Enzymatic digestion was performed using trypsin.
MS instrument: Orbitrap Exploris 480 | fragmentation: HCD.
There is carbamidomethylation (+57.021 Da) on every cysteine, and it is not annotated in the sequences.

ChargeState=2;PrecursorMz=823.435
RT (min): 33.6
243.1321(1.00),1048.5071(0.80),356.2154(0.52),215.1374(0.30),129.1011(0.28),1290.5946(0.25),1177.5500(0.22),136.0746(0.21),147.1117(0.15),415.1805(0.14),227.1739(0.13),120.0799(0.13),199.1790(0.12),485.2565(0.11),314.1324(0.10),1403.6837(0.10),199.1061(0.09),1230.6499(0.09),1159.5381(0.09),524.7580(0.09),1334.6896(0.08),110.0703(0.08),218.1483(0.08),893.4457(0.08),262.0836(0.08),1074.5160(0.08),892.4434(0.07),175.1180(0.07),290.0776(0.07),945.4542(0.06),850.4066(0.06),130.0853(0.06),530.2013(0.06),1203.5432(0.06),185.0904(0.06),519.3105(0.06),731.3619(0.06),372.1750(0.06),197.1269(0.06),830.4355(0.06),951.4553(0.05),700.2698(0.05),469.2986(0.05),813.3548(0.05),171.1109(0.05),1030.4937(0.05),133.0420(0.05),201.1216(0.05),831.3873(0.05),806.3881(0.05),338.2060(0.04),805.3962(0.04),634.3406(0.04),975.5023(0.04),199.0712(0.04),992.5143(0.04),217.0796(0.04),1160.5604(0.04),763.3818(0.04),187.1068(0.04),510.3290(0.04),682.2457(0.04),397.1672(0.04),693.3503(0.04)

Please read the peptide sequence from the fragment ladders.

With m/z 823.435 and charge 2+, the precursor has a neutral mass of 1644.855 Da.

y series, C-terminal end first, starting from the mass of water plus a proton (19.018):
y1 147.1117: +128.0939 = K
y2 218.1483: +71.0366 = A
y? 519.3105: +301.1622 = a gap (residues unknown)
y? 634.3406: +115.0301 = D
y? 763.3818: +129.0412 = E
y? 850.4066: +87.0248 = S
y? 951.4553: +101.0487 = T
y? 1048.5071: +97.0518 = P
y? 1177.5500: +129.0429 = E
MH+ - last y ion: 468.31 = a gap (residues unknown)

b ions, from the N-terminus, starting at a proton (1.007):
b2 243.1321: +242.1248 = a gap that fits E + L/I, or K + N (order open)
b3 356.2154: +113.0833 = L/I
b4 469.2986: +113.0832 = L/I

Sequence with mass gaps: {242.1248}LLEPTSED{301.1622}AK. L = Leu or Ile.

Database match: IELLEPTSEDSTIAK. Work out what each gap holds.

242.1248 = IE (calculated 242.127)
301.1622 = STI (calculated 301.164)
Whole peptide: calculated 1644.846 Da, measured 1644.855.

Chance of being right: 0.99
Fragment annotation: 243.1321 is b2 | 1048.5071 is y10 | 356.2154 is b3 | 215.1374 is a2 | 129.1011 is y1-H2O | 1177.5500 is y11 | 147.1117 is y1 | 415.1805 is internal EPTS | 227.1739 is internal LL | 199.1790 is internal LL-CO | 485.2565 is internal ELLE | 199.1061 is internal PT | 1159.5381 is y11-H2O | 524.7580 is y10++ | 218.1483 is y2 | 850.4066 is y8 | 130.0853 is y1-NH3 | 530.2013 is internal PTSED | 519.3105 is y5 | 951.4553 is y9 | 469.2986 is b4 | 171.1109 is internal PT-CO | 1030.4937 is y10-H2O | 201.1216 is y2-NH3 | 338.2060 is b3-H2O | 634.3406 is y6 | 199.0712 is internal SE-H2O | 217.0796 is internal SE | 763.3818 is y7 | 693.3503 is y13-H2O++